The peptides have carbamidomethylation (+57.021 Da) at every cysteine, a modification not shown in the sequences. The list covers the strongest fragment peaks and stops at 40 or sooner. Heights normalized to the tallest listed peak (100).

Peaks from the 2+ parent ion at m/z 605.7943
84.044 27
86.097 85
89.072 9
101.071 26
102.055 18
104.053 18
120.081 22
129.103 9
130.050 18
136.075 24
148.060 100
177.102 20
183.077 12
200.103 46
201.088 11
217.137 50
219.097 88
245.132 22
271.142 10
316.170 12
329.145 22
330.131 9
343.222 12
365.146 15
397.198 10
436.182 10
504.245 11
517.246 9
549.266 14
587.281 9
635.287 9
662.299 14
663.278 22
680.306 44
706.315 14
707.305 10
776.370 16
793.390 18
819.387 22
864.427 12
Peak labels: y1 148.060 | y2 219.097 | immonium L/I 86.097 | a2 217.137 | internal AQ 200.103 | b6 680.306 | immonium E-H2O 84.044 | immonium Q 101.071 | immonium Y 136.075 | b6-NH3 663.278 | b2 245.132 | y3-H2O 329.145 | b7 793.390 | immonium E 102.055 | immonium M 104.053 | y1-H2O 130.050 | b7-NH3 776.370 | internal SNY 365.146 | b6-H2O 662.299 | b8 864.427 | b3 316.170 | y2-H2O 201.088 | internal AQA 271.142 | internal ASNY 436.182 | b5 517.246 | y3-NH3 330.131
Sequence: MLASNYLAQAE
How sure: confident
Formula: C52H83N13O18S
Explained intensity: 80%
Bond coverage: 8 of 10
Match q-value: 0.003
Source protein: Glucose-6-phosphate isomerase (SMACR_00816, A0A8S9A3C7)
Specificity: one end was not made by the enzyme
Order taken from the database: M1-L2, S4-N5

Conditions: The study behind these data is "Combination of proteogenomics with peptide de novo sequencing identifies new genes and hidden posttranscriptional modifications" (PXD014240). Source species: Sordaria macrospora. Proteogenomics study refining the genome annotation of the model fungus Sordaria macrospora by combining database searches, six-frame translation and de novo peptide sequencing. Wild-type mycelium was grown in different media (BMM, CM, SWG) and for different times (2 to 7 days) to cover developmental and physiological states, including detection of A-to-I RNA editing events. Sample details: strain: R19027 (wild type); genotype: wild type; genome: PRJNA391581; material: mycelium; time: 7 days; medium: BMM liquid medium; method: trypsin digestion, pH 8. Digestion enzyme: trypsin.